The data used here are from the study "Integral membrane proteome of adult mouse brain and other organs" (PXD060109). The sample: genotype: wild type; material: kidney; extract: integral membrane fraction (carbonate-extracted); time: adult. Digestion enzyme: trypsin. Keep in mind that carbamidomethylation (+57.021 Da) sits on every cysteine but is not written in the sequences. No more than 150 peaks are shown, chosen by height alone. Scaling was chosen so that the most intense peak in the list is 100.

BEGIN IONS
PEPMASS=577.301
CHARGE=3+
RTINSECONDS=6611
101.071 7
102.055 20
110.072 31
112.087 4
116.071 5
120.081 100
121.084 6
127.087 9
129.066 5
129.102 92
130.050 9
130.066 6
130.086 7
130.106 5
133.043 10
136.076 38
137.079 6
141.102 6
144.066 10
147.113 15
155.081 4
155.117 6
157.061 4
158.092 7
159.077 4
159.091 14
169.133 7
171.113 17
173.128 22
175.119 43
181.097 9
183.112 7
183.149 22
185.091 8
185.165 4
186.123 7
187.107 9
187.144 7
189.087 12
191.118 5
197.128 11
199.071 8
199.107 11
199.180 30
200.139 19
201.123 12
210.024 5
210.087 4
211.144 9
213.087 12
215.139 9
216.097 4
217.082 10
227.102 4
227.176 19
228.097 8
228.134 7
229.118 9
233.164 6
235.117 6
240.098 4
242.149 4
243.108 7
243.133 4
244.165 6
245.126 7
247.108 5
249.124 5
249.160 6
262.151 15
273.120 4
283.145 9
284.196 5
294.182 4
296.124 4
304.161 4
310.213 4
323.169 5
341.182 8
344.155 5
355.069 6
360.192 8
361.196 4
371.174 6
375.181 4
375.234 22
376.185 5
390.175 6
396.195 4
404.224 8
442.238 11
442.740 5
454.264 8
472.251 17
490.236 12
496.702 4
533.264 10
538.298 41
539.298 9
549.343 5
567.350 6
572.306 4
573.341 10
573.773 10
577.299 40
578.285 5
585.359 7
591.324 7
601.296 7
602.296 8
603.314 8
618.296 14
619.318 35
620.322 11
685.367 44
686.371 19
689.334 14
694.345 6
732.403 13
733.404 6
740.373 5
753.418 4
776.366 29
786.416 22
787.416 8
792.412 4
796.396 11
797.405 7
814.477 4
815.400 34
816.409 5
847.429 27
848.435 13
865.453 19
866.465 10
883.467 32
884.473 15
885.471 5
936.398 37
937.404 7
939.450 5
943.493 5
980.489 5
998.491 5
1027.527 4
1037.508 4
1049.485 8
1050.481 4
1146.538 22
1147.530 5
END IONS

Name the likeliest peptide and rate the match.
{"KTNGAFIDPTFYLSR": "99%"}

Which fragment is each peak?
112.087 is imm(R-NH3) | 120.081 is imm(F) | 121.084 is imm(F) 13C | 136.076 is imm(Y) | 137.079 is imm(Y) 13C | 158.092 is y1-NH3 | 175.119 is y1 | 243.108 is int. NGA | 245.126 is y2-NH3 | 262.151 is y2 | 273.120 is int. TNG | 344.155 is int. TNGA | 375.234 is y3 | 376.185 is int. FID | 390.175 is int. NGAF | 442.238 is y7^2 | 442.740 is y7^2 13C | 472.251 is b5 | 538.298 is y4 | 539.298 is y4 13C | 577.299 is precursor^3 | 591.324 is a6 | 602.296 is b6-NH3 | 619.318 is b6 | 620.322 is b6 13C | 685.367 is y5 | 686.371 is y5 13C | 732.403 is b7 | 733.404 is b7 13C | 786.416 is y6 | 787.416 is y6 13C | 847.429 is b8 | 848.435 is b8 13C | 865.453 is y7-H2O | 883.467 is y7 | 884.473 is y7 13C | 885.471 is y7 13C2 | 980.489 is y8-H2O | 998.491 is y8 | 1027.527 is b10-H2O

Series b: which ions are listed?
b5, b6, b7 and b8.